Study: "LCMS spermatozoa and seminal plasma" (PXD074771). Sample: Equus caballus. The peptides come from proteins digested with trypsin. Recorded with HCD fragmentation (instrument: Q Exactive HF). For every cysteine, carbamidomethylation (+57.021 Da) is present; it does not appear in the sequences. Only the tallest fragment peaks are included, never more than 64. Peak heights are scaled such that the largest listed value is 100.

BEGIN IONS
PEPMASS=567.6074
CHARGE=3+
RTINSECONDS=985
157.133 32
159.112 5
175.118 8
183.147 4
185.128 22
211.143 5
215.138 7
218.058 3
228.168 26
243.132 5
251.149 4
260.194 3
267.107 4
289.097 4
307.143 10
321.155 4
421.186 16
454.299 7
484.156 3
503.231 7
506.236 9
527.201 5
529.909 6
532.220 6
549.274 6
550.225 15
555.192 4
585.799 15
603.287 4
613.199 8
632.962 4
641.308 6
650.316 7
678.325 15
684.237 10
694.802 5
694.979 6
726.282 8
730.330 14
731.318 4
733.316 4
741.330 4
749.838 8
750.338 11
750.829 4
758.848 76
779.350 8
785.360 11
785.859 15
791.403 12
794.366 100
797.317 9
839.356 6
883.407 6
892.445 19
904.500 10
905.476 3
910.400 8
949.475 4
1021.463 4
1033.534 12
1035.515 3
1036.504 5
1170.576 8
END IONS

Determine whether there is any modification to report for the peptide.
No, none.

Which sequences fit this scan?
- IAGCEHELLKENCK, probability 0.99

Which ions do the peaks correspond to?
a2 at 157.13 | b2 at 185.13 | int. EL-CO at 215.14 | int. GC at 218.06 | int. EL at 243.13 | y4-NH3++ at 267.11 | int. AGC at 289.10 | y2 at 307.14 | y3 at 421.19 | y12+++ at 506.24 | y13+++ at 529.91 | y4-H2O at 532.22 | y4 at 550.23 | y9++ at 585.80 | y10-H2O++ at 641.31 | y10++ at 650.32 | y5 at 678.33 | y11++ at 730.33 | y12-H2O++ at 749.84 | y12-NH3++ at 750.34 | y12++ at 758.85 | y13-H2O++ at 785.36 | y13-NH3++ at 785.86 | y6 at 791.40 | y13++ at 794.37 | b7 at 797.32 | y7 at 904.50 | b8 at 910.40 | y8 at 1033.53 | y9 at 1170.58